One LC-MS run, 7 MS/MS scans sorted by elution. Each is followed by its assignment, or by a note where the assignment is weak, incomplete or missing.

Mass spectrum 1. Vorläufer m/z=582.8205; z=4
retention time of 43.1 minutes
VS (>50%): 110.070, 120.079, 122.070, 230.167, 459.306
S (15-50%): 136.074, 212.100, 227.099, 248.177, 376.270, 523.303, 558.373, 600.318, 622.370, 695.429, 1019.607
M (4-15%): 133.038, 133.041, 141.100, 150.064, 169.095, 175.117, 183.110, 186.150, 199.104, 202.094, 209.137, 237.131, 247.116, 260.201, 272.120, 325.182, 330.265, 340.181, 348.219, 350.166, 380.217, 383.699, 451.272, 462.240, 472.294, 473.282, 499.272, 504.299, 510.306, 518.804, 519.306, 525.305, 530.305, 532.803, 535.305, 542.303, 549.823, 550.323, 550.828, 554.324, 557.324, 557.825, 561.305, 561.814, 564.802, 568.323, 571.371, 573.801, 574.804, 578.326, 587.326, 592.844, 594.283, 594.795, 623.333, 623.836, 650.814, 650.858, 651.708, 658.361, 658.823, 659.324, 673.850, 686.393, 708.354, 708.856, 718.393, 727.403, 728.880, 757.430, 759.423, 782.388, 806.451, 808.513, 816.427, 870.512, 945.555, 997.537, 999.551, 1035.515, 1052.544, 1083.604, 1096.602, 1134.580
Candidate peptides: {"(tmt)-QTAASAGLVDAPAPSAASRK(tmt) via the M+1 peak": "40%"}
Peak labels: y1 = 376.270, y7 = 945.555, y7++ = 473.282, y9++ = 557.324, y10++ = 592.844, b3 = 530.305, b7 = 816.427, y9-NH3 = 1096.602, tag ion = 230.167, y9++ 13C = 557.825

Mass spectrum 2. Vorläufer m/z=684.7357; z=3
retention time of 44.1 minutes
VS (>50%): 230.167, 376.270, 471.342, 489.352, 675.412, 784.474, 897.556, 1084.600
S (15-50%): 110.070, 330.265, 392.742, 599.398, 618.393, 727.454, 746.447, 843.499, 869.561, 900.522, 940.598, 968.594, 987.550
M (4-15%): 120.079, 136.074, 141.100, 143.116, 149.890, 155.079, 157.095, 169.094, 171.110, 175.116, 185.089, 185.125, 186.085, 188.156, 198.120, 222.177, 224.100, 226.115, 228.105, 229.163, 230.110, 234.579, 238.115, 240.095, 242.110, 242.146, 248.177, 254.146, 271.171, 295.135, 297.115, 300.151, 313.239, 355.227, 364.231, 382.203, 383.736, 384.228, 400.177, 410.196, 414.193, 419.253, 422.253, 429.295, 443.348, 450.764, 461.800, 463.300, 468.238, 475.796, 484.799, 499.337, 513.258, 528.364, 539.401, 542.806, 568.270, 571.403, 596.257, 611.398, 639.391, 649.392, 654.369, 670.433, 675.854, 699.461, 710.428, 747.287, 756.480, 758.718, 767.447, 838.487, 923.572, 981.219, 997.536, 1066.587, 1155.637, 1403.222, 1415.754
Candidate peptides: {"K(tmt)LQQGIAPSGPAGELK(tmt)": "95%"}
Modified residues: a TMT 6/10/11-plex tag on K1 and a TMT 6/10/11-plex tag on K16; Intensity explained: 80%
Peak labels: y1 = 376.270, y2 = 489.352, y3 = 618.393, y4 = 675.412, y5 = 746.447, y6 = 843.499, y6++ = 422.253, y7 = 900.522, y7++ = 450.764, y8 = 987.550, y9 = 1084.600, y9++ = 542.806, y10 = 1155.637, b2 = 471.342, b3 = 599.398, b4 = 727.454, b4++ = 364.231, b5 = 784.474, b5++ = 392.742, b6 = 897.556, b7 = 968.594, b7++ = 484.799, y9-H2O = 1066.587, y12-H2O++ = 654.369, b4-NH3 = 710.428, b4-H2O++ = 355.227, b5-NH3 = 767.447, b5-H2O++ = 383.736, b5-NH3++ = 384.228, b7-H2O++ = 475.796, a1 = 330.265, a2 = 443.348, a3 = 571.403, a4 = 699.461, a5 = 756.480, a6 = 869.561, a7 = 940.598, internal AP-CO = 141.100, internal GI-CO = 143.116, internal GP = 155.079, internal PS-CO = 157.095, internal AP = 169.094, internal GI = 171.110, internal PS = 185.089, internal IA = 185.125, internal QG = 186.085, internal PSG-H2O = 224.100, internal GPA = 226.115, internal PSG = 242.110, internal LQ = 242.146, internal GEL = 300.151, internal PSGPA = 410.196, internal PAGEL = 468.238, tag ion = 230.167

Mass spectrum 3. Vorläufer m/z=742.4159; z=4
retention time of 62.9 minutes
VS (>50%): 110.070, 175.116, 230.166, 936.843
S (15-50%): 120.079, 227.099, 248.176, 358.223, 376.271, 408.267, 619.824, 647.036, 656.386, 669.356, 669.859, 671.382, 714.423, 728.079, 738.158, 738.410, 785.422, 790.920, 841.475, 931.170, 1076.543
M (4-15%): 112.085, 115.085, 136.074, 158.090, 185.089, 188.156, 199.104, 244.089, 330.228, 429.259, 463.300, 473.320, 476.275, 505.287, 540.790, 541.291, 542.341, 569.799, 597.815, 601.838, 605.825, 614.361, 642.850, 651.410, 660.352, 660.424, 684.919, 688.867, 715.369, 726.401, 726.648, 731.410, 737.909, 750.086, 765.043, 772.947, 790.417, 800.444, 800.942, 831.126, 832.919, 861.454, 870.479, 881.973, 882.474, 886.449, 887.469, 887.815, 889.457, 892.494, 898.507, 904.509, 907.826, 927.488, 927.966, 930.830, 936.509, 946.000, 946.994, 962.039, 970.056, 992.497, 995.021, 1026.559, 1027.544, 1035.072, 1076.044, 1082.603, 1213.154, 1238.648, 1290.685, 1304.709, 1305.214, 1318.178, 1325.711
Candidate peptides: {"(tmt)-QALNEIETRHNEIIK(tmt)LETSIR via the M+1 peak": "99%"}
Modified residues: a TMT 6/10/11-plex tag on the N-terminus and a TMT 6/10/11-plex tag on K15; Intensity explained: 38%
Peak labels: y1 = 175.116, y4 = 476.275, y9++ = 651.410, y11++ = 772.947, y12++ = 841.475, y14++ = 970.056, y14+++ = 647.036, y20++ = 1304.709, b1 = 358.223, b2 = 429.259, b3 = 542.341, b4 = 656.386, b5 = 785.422, b6 = 898.507, b7 = 1027.544, b9++ = 642.850, b12++ = 832.919, b13++ = 889.457, b14++ = 946.000, b15+++ = 750.086, y1-NH3 = 158.090, y16-NH3++ = 1082.603, a1 = 330.228, parent-NH3++++ = 737.909, Imm-H = 110.070, Imm-R-NH3 = 112.085, tag ion = 230.166, parent-NH3++++ 13C = 738.158, parent-NH3++++ 13C2 = 738.410, y20++ 13C = 1305.214

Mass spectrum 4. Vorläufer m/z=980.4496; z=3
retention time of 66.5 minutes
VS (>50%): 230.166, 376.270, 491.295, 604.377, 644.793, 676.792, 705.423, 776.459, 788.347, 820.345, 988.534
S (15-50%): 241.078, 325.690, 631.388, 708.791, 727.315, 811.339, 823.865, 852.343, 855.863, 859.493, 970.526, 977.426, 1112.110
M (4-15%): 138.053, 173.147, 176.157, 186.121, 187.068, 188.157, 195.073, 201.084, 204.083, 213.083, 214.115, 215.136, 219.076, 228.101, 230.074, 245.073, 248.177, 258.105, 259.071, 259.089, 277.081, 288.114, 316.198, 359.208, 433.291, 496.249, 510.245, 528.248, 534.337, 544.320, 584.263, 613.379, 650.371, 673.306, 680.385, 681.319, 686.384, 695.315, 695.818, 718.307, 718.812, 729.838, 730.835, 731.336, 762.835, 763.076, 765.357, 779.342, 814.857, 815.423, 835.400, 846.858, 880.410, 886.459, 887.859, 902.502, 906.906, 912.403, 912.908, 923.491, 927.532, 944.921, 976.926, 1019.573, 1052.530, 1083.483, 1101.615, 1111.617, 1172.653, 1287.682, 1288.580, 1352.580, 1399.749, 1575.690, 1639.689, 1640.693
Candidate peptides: {"(tmt)-ERYM(diox)EEMADTADAIEM(ox)ATLDK(tmt)": "45%", "(tmt)-ERYMEEM(diox)ADTADAIEM(ox)ATLDK(tmt)": "40%"}
Peak labels (first sequence): y1 = 376.270, y2 = 491.295, y3 = 604.377, y4 = 705.423, y5 = 776.459, y6 = 923.491, y7 = 1052.530, b1 = 359.208, b9++ = 708.791, b12++ = 852.343, b13++ = 887.859, y6-CH4SO = 859.493, y7-CH4SO = 988.534, y8-CH4SO = 1101.615, y9-CH4SO = 1172.653, y10-CH4SO = 1287.682, a3 = 650.371, internal ADA = 258.105, internal ADT = 288.114, tag ion = 230.166

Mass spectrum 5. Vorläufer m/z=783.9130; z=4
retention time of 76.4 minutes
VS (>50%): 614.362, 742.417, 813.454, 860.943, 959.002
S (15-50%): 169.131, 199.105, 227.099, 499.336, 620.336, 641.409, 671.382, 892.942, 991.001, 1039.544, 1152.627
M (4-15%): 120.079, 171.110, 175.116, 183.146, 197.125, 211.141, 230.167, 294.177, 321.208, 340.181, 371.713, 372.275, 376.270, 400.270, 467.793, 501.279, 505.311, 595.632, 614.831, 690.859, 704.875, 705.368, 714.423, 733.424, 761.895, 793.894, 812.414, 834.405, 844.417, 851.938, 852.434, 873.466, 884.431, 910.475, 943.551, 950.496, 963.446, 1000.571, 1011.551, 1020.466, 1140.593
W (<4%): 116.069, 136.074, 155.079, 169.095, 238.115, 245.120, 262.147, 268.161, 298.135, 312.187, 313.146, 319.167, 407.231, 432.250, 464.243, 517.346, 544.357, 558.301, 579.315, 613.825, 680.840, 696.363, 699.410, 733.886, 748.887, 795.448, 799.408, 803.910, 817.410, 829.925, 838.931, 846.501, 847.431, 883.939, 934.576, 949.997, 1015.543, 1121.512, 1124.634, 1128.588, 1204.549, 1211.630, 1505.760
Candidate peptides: {"(tmt)-GIVN(deam)GAAPELPVPTGGPM(ox)AGAREQALAVSR": "95%"}
Modified residues: a TMT 6/10/11-plex tag on the N-terminus, deamidation on N4 and oxidation on M18; Intensity explained: 75%
Peak labels: y1 = 175.116, y2 = 262.147, y4 = 432.250, y8 = 873.466, y11++ = 579.315, y12++ = 614.831, y16++ = 793.894, y17++ = 844.417, y18++ = 892.942, y18+++ = 595.632, y20++ = 991.001, b2 = 400.270, b3 = 499.336, b4 = 614.362, b5 = 671.382, b6 = 742.417, b7 = 813.454, b9 = 1039.544, b10 = 1152.627, y2-NH3 = 245.120, y9-H2O = 1011.551, y11-NH3 = 1140.593, y12-NH3 = 1211.630, y16-CH4SO++ = 761.895, y17-CH4SO++ = 812.414, y18-CH4SO++ = 860.943, y18-H2O++ = 883.939, y18-NH3++ = 884.431, y20-CH4SO++ = 959.002, b7-H2O = 795.448, a2 = 372.275, a6 = 714.423, a10 = 1124.634, internal GP = 155.079, internal AP = 169.095, internal PV-CO = 169.131, internal AV = 171.110, internal LP-CO = 183.146, internal PV = 197.125, internal PT = 199.105, internal LP = 211.141, internal PE = 227.099, internal PVP = 294.177, internal APE = 298.135, internal PTGG = 313.146, internal PEL = 340.181, tag ion = 230.167

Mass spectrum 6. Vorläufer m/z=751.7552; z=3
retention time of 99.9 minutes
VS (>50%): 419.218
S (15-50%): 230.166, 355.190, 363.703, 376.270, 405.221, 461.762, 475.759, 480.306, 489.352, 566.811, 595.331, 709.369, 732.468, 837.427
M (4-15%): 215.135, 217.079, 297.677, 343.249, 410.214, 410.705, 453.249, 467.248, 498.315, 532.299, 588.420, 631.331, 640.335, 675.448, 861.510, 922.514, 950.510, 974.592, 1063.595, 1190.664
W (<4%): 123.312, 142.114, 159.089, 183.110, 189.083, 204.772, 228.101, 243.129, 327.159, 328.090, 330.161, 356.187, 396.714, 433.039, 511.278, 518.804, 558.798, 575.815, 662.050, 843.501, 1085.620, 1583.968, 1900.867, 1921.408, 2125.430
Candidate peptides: {"(tmt)-LHN(deam)NQLISELEGSVIK(tmt)": "70%", "(tmt)-LHNN(deam)QLISELEGSVIK(tmt)": "30%"}
Peak labels (first sequence): y1 = 376.270, y2 = 489.352, y3 = 588.420, y4 = 675.448, y5 = 732.468, y6 = 861.510, y7 = 974.592, y9 = 1190.664, b1 = 343.249, b2 = 480.306, b3 = 595.331, b4 = 709.369, b4++ = 355.190, b5 = 837.427, b5++ = 419.218, b6 = 950.510, b6++ = 475.759, b7 = 1063.595, b7++ = 532.299, b8++ = 575.815, b9++ = 640.335, y6-H2O = 843.501, y8-H2O = 1085.620, b5-H2O++ = 410.214, b5-NH3++ = 410.705, b6-NH3++ = 467.248, b8-H2O++ = 566.811, b9-H2O++ = 631.331, a6 = 922.514, internal SE-CO = 189.083, internal EL-CO = 215.135, internal SE = 217.079, internal EL = 243.129, internal ISE = 330.161, internal NQL = 356.187, tag ion = 230.166

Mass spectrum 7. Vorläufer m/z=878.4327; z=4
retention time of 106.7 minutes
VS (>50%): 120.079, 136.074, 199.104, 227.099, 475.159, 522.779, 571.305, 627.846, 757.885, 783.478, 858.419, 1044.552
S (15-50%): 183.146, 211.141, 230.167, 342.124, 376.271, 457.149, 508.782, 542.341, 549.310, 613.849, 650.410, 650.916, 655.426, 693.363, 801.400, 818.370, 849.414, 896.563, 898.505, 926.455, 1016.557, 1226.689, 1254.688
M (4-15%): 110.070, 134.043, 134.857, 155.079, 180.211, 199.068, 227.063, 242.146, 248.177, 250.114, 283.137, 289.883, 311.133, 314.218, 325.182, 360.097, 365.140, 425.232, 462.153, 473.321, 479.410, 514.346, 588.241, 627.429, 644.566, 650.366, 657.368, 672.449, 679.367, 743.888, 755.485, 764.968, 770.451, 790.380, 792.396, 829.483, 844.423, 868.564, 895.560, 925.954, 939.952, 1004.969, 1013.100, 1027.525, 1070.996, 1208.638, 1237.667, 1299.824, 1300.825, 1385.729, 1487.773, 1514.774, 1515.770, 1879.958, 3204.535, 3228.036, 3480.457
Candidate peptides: {"(tmt)-YREVN(-nh3)GLPIMESNYFDPSK(tmt)IQLPEDD": "35%"}
Peak labels: y1 = 134.043, y4 = 475.159, y5 = 588.241, b7 = 1044.552, b7++ = 522.779, b8++ = 571.305, b9 = 1254.688, b9++ = 627.846, b10 = 1385.729, b10++ = 693.363, b11 = 1514.774, b11++ = 757.885, b12++ = 801.400, b13++ = 858.419, b14++ = 939.952, b16++ = 1070.996, y3-H2O = 360.097, y4-H2O = 457.149, b7-NH3 = 1027.525, b9-NH3 = 1237.667, b12-H2O++ = 792.396, b13-H2O++ = 849.414, b15-NH3++ = 1004.969, a3 = 650.366, a7 = 1016.557, a9 = 1226.689, internal LP-CO = 183.146, internal PE-CO = 199.104, internal LP = 211.141, internal PE = 227.099, internal IQ = 242.146, internal YF = 311.133, internal PED = 342.124, internal SNY = 365.140, internal PSK(tmt) = 542.341, internal PSK(tmt)I = 655.426, internal DPSK(tmt) = 657.368, internal PSK(tmt)IQ = 783.478, internal PSK(tmt)IQL = 896.563, Imm-F = 120.079, Imm-Y = 136.074, tag ion = 230.167, b11 13C = 1515.770

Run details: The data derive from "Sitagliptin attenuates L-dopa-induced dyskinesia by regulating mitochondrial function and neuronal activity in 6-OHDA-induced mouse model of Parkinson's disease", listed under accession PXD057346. The biological source of the sample is Mus musculus. Sample details: run type: fraction series; material: striatum; mixed conditions: vehicle + L-dopa and sitagliptin + L-dopa; fraction: fraction 01. Proteins were cut into peptides with trypsin. Spectra were acquired by HCD fragmentation; the instrument was Orbitrap Exploris 240.